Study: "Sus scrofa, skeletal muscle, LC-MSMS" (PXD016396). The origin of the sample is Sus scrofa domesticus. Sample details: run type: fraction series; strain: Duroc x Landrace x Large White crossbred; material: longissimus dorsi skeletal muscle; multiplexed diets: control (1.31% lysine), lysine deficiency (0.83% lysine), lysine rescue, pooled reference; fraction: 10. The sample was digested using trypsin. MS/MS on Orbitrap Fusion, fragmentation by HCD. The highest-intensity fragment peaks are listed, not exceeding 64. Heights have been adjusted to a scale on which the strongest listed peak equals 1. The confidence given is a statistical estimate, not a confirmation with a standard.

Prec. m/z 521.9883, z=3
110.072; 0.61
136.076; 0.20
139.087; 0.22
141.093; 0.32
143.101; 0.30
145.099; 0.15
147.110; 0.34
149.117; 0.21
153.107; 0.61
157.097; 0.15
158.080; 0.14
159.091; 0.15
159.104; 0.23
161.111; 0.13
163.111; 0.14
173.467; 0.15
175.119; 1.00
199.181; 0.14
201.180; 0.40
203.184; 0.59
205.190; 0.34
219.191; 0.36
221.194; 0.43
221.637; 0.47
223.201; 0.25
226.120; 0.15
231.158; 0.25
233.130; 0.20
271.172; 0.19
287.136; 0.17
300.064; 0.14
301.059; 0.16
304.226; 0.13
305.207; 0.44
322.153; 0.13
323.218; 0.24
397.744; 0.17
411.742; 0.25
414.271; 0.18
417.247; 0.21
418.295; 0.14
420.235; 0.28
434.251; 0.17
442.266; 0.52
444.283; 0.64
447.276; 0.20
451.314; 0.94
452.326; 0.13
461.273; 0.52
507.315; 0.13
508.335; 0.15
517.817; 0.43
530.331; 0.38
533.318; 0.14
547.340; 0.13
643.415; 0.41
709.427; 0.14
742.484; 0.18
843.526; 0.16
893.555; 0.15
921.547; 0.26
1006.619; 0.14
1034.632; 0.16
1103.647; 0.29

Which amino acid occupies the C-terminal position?
Arginine (R)

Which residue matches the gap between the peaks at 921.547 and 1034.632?
Subtraction gives 113.085, which matches the residue mass of leucine or isoleucine (L/I) (113.084).

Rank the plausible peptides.
(itraq8)-RPYTVILIER
Reliability: firm

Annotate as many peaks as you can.
136.08 = imm Y | 175.12 = y1 | 231.16 = b1++ | 271.17 = b2-NH3++ | 287.14 = y2-NH3 | 411.74 = b4++ | 417.25 = y3 | 461.27 = b5++ | 517.82 = b6++ | 530.33 = y4 | 643.42 = y5 | 742.48 = y6 | 843.53 = y7 | 893.56 = a5 | 921.55 = b5 | 1034.63 = b6 | 1103.65 = y9

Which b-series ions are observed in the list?
b1, b4, b5 and b6.

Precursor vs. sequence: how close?
Compared with the calculated m/z (521.9890), the error amounts to -1.3 ppm.

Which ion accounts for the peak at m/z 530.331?
What appears at m/z 530.331 is y4, namely the last 4 residues (LIER), charge 1+.

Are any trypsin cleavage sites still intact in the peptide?
Missed cleavages: none.